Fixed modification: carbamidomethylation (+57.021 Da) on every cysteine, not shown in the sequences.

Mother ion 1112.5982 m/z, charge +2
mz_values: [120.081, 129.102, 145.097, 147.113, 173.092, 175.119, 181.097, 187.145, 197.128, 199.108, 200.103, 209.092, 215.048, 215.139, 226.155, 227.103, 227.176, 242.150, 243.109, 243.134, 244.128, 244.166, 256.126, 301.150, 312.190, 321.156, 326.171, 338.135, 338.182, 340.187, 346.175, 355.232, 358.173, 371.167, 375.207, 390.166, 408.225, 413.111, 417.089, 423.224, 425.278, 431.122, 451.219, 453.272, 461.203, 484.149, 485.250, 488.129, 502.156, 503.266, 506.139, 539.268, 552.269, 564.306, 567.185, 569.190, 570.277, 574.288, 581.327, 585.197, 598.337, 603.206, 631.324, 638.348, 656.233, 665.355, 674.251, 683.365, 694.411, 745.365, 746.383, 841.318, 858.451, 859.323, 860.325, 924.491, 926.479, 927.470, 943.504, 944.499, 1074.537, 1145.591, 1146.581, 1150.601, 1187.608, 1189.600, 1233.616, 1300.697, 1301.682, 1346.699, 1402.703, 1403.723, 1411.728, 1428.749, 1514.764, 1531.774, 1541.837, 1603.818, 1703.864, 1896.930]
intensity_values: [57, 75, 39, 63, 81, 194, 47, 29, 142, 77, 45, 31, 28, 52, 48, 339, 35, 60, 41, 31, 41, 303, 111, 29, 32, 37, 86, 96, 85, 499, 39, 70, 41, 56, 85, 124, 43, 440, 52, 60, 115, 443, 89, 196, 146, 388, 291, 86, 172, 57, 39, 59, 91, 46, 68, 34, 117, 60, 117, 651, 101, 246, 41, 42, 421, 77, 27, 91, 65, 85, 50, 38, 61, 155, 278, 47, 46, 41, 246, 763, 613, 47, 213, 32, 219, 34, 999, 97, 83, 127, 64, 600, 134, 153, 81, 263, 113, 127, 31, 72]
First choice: ITEPELIQLLESLNQQMPK (confidence 99%)
Modifications: none
Formula: C98H166N24O32S
Precursor mass error: -0.1 ppm
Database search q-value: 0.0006
Residues whose order the peaks leave open: I1-T2, E3-E5, E11-S12
Annotated peaks:
mz,ion
147.113,y1
244.166,y2
375.207,y3
503.266,y4
631.324,y5
745.365,y6
858.451,y7
1074.537,y9
1187.608,y10
1300.697,y11
1428.749,y12
1541.837,y13
215.139,b2
570.277,b5
683.365,b6
129.102,y1-H2O
226.155,y2-H2O
927.470,y8-H2O
1411.728,y12-NH3
197.128,b2-H2O
326.171,b3-H2O
423.224,b4-H2O
552.269,b5-H2O
665.355,b6-H2O
187.145,a2
340.187,int(PEL)
355.232,int(LIQ)
371.167,int(NQQ)
453.272,int(PELI)
581.327,int(PELIQ)
694.411,int(PELIQL)

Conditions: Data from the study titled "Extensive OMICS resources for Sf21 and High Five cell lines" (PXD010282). The study covers Spodoptera frugiperda and Trichoplusia ni. The sample: strain: Sf21; material: cells; extract: tryptic peptides, high pH reversed-phase prefractionated; method: MaxQuant Andromeda peak list, HCD FTMS. Proteins were digested with trypsin. Fragment peaks have been charge-reduced to 1+ wherever their charge could be determined.